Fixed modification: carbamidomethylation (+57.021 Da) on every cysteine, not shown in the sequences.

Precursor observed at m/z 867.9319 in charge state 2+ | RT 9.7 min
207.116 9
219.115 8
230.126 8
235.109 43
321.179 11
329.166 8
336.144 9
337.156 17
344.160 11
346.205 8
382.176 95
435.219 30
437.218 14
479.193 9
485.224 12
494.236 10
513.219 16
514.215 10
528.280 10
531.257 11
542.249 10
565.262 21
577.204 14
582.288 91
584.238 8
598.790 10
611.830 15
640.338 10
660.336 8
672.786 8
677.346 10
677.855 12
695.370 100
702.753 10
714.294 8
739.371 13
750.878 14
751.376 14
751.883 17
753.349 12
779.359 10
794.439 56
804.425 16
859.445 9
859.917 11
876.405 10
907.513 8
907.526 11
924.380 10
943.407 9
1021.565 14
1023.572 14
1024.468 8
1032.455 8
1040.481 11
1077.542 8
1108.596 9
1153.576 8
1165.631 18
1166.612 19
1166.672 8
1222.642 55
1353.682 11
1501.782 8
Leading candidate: YAFMGGSNLVIFNSSK
Assignment confidence: very high, 99%
Cleavages seen: 12 of 15
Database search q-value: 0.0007
Protein match: Extracellular solute-binding protein family 1 (Cthe_1020, A3DE73)
Residues: 329-344
Order not shown by the fragments: Y1-A2, S14-K16
Peak labels:
695.370 → y6
382.176 → b3
582.288 → y5
794.439 → y7
1222.642 → y12
235.109 → b2
435.219 → y4
565.262 → y5-NH3
1165.631 → y11
751.883 → y14++ 13C2
513.219 → b4
611.830 → y12++
751.376 → y14++ 13C
1021.565 → y9
750.878 → y14++
485.224 → a4
907.526 → y8
1040.481 → b10
321.179 → y3
1353.682 → y13
924.380 → b9-NH3
677.346 → y13++
207.116 → a2
1108.596 → y10
714.294 → b7
1153.576 → b11
219.115 → internal AF

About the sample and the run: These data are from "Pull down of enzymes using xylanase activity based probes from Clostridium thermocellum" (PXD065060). The biological material was derived from Acetivibrio thermocellus DSM 2360. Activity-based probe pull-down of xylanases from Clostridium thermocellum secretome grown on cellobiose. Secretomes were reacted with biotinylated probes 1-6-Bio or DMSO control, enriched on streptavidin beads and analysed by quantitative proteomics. Recorded for this sample: strain: DSM 2360; material: secretome; medium: MTC medium with cellobiose. Enzyme used for proteolysis: trypsin. Spectra were acquired on timsTOF HT.